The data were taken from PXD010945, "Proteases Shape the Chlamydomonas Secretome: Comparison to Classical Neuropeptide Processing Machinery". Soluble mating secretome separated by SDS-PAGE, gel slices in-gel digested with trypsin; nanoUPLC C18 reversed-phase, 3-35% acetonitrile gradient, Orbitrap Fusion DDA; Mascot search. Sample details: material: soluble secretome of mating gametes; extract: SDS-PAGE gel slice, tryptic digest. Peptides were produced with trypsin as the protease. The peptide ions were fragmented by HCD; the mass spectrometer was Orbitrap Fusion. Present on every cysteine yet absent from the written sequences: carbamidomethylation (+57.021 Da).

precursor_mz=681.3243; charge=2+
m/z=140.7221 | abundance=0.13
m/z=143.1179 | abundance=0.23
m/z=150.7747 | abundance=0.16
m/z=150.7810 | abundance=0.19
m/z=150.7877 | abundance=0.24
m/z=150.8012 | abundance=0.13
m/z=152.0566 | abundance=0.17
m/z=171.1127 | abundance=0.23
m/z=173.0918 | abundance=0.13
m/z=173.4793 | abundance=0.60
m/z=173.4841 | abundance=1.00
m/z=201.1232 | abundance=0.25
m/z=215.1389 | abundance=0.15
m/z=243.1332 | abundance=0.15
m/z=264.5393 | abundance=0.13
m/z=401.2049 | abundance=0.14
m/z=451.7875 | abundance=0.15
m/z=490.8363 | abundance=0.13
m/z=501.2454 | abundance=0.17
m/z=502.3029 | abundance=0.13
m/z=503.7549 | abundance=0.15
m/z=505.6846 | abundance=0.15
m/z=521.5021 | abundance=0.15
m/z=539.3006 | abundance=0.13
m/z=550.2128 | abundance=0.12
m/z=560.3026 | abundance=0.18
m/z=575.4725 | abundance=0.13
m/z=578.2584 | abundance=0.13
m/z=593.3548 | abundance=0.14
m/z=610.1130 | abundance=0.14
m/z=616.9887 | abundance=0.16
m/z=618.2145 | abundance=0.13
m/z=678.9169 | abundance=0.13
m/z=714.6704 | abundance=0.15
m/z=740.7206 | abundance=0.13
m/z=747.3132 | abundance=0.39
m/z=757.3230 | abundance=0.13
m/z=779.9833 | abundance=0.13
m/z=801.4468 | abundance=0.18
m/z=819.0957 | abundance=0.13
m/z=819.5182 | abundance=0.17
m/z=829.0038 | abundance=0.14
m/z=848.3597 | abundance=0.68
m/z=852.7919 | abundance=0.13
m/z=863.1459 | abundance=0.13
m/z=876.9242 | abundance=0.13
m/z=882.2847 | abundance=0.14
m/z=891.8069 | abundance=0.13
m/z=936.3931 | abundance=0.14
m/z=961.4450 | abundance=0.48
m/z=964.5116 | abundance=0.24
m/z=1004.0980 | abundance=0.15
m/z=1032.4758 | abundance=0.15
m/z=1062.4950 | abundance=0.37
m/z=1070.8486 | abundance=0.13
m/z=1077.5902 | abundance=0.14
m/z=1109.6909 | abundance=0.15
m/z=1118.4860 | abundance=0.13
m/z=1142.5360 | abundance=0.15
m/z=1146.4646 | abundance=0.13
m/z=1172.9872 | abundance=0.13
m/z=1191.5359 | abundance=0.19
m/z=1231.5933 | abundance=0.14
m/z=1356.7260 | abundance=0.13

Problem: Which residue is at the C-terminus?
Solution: Arginine, R.

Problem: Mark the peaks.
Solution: {"501.2454": "y3 +YYR", "747.3132": "y5 +MD", "848.3597": "y6 +T", "961.4450": "y7 +L", "1062.4950": "y8 +T", "1191.5359": "y9 +E", "171.1127": "b2 +VA", "401.2049": "b4 +ET", "143.1179": "a2"}

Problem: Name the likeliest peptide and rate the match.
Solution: VAETLTMDYYR
Estimated probability: 99%

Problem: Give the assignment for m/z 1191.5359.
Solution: The peak at m/z 1191.5359 is the ion y9, which here means the last 9 residues (ETLTMDYYR), charge 1+.